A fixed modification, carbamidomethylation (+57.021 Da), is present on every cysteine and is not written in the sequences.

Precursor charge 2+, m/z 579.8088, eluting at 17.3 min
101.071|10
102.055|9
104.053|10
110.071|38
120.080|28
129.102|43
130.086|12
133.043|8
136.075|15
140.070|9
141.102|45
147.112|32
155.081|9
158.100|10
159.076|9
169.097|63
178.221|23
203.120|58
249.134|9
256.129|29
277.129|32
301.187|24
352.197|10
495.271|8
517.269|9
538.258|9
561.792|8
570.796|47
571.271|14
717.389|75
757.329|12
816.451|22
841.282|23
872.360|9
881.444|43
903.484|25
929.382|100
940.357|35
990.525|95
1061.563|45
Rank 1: PASSVSLNQGAK
Confidence: secure
Molecular formula: C48H83N15O18
Calculated monoisotopic mass: 1157.6041 Da
Mass error: -0.9 ppm
Intensity explained: 50%
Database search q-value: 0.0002
Labelled peaks: 101.071 [imm Q], 129.102 [y1-H2O], 130.086 [y1-NH3], 141.102 [a2], 147.112 [y1], 159.076 [int AS], 169.097 [b2], 256.129 [b3], 517.269 [y5], 570.796 [parent-H2O(2+)], 717.389 [y7], 816.451 [y8], 903.484 [y9], 990.525 [y10], 1061.563 [y11]

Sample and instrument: Experimental condition: run type: standard; material: synthetic tryptic peptide pool. Measured on Orbitrap Fusion ETD (HCD). No biological sample was used; the peptides were synthesised.